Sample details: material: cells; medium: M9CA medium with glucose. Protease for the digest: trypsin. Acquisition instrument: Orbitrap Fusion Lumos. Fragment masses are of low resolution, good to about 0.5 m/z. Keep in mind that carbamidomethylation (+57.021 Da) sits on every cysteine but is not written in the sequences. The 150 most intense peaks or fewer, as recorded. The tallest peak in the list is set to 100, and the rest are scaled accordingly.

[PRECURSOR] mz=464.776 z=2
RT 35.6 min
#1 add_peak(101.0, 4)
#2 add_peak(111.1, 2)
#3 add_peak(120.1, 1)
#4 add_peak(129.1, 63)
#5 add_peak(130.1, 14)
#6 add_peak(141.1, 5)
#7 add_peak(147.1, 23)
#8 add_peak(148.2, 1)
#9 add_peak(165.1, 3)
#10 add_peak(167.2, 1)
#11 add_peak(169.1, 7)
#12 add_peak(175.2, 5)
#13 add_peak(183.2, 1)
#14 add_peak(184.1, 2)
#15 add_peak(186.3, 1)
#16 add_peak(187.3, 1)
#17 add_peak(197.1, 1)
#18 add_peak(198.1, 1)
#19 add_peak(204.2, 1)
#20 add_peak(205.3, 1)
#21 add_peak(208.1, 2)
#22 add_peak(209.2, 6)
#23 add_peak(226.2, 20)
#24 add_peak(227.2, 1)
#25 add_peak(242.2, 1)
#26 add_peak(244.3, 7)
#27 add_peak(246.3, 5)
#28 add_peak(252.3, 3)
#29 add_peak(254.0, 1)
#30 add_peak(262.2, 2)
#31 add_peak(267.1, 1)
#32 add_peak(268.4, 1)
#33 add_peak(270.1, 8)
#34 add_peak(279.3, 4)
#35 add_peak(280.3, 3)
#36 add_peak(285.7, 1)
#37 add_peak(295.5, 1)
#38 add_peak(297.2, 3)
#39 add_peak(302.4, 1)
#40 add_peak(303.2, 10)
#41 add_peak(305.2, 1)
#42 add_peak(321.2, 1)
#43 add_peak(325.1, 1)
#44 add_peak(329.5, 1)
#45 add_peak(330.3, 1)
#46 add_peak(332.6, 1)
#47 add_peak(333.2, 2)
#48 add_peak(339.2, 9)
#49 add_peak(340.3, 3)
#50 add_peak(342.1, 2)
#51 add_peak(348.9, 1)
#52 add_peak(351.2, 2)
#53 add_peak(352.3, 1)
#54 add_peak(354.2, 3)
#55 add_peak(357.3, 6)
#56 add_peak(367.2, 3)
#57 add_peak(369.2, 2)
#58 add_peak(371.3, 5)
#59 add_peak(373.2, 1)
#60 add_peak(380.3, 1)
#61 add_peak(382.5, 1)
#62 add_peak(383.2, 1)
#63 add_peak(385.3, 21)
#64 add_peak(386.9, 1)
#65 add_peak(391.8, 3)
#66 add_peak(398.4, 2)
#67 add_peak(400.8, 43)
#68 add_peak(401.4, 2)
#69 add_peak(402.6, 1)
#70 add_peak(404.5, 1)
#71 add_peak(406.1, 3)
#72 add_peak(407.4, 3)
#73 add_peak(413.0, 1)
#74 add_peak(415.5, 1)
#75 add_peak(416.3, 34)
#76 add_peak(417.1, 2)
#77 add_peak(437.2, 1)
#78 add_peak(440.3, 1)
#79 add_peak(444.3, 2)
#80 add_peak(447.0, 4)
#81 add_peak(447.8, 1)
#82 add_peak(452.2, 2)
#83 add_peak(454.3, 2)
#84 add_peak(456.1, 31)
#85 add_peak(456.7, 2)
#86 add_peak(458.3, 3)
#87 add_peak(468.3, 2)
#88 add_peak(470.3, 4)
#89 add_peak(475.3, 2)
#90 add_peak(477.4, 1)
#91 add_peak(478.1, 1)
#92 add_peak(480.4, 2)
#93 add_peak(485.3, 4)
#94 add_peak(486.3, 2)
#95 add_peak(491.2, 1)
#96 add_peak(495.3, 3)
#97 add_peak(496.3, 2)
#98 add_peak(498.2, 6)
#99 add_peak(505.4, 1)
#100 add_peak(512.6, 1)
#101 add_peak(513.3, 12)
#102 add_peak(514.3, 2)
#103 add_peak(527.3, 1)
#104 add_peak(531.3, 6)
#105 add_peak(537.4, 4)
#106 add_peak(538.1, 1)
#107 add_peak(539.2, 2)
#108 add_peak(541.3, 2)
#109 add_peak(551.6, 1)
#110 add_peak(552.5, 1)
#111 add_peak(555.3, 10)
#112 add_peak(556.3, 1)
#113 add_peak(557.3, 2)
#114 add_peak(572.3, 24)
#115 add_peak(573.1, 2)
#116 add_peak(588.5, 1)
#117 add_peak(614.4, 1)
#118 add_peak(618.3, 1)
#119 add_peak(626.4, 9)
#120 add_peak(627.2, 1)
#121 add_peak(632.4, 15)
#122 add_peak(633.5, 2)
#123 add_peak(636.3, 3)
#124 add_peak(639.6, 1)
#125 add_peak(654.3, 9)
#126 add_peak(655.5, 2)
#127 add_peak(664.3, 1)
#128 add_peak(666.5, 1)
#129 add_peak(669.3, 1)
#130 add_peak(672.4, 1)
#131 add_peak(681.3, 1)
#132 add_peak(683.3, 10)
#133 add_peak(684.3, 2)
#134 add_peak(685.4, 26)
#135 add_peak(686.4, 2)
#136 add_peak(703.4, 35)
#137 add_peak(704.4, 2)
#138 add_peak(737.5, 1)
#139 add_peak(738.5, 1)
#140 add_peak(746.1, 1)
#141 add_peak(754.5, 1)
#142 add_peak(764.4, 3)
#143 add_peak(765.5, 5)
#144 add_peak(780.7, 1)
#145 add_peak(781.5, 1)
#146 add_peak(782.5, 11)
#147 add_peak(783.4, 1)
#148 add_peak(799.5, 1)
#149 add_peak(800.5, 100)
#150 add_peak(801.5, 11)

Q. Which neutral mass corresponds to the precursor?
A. Computed: 927.537 Da. Method: (m/z − 1.00728) × 2.

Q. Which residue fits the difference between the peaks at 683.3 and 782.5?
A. The separation is 99.2, consistent with valine (V) at residue mass 99.1.

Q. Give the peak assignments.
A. 101.0 (a1) | 129.1 (y1-18) | 147.1 (y1) | 209.2 (b2-17) | 226.2 (b2) | 246.3 (y2) | 297.2 (b3) | 303.2 (y3) | 400.8 (y8^2) | 416.3 (y4) | 417.1 (y4 13C) | 456.1 (prec-18^2) | 485.3 (a5) | 495.3 (b5-18) | 513.3 (b5) | 514.3 (b5 13C) | 531.3 (y5) | 626.4 (b6) | 627.2 (b6 13C) | 632.4 (y6) | 633.5 (y6 13C) | 683.3 (b7) | 684.3 (b7 13C) | 685.4 (y7-18) | 703.4 (y7) | 704.4 (y7 13C) | 764.4 (b8-18) | 765.5 (b8-17) | 782.5 (b8) | 783.4 (b8 13C) | 800.5 (y8) | 801.5 (y8 13C)

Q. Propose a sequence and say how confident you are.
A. KPATDLGVK (0.99)

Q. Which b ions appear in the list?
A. b2, b3, b5, b6, b7 and b8.